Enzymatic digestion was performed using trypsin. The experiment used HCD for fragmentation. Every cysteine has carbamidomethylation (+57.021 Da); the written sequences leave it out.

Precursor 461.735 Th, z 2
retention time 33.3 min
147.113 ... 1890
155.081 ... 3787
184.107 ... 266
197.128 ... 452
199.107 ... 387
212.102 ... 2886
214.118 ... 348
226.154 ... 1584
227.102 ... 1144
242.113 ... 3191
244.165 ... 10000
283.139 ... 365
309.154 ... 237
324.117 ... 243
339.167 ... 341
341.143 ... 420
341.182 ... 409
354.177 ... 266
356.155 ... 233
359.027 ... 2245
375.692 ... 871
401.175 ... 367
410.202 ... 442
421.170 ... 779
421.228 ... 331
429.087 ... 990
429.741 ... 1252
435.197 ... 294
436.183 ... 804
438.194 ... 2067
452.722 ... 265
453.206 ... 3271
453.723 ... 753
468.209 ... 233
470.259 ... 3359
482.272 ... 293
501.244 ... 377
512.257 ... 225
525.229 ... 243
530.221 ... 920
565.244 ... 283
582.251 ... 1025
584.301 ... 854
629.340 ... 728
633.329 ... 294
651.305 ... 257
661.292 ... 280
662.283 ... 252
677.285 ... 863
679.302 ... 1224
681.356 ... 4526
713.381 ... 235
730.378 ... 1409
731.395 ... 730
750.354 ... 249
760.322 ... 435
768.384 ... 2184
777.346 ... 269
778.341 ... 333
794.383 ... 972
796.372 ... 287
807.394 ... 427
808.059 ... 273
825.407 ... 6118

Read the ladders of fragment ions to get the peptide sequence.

Converting the precursor at m/z 461.735 (2+) to neutral mass gives 921.455 Da.

y series, C-terminal end first, starting from the mass of water plus a proton (19.018):
y1 147.113: +128.095 = K
y2 244.165: +97.052 = P
y4 470.259: +226.094 = tentatively E + P, order unknown
y5 584.301: +114.042 = N
y6 681.356: +97.055 = P
y7 768.384: +87.028 = S
y8 825.407: +57.023 = G
Step from the final y ion to the whole peptide (MH+): 97.06 = P

Stepping through the b ions from the N-terminus, beginning from a proton (1.007):
b2 155.081: +154.074 = tentatively G + P, order unknown
b3 242.113: +87.032 = S
b4 339.167: +97.054 = P
b5 453.206: +114.039 = N
b7 679.302: +226.096 = tentatively E + P, order unknown
Spacing between the final b ion and MH+ minus water: 225.15 = tentatively K + P, order unknown

Reading, N- to C-terminus: PGSPN[226.096 Da]PK (unresolved stretches are given as masses).

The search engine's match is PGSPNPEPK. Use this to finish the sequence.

PE accounts for the 226.096 gap (calc. 226.095).
Total: 921.456 Da calculated, 921.455 Da from the precursor.

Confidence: almost certain, 99%
Fragment matches: 147.11 [y1]; 244.17 [y2]; 470.26 [y4]; 584.30 [y5]; 681.36 [y6]; 341.18 [y6^2]; 768.38 [y7]; 825.41 [y8]; 155.08 [b2]; 242.11 [b3]; 339.17 [b4]; 453.21 [b5]; 679.30 [b7]; 226.15 [y2-H2O]; 375.69 [y7-H2O^2]; 807.39 [y8-H2O]; 435.20 [b5-H2O]; 436.18 [b5-NH3]; 661.29 [b7-H2O]; 214.12 [a3]; 651.31 [a7]; 184.11 [int PN-CO]; 199.11 [int PE-CO]; 212.10 [int PN]; 227.10 [int PE]; 309.15 [int PNP]; 341.14 [int NPE]; 356.16 [int GSPN]; 438.19 [int PNPE]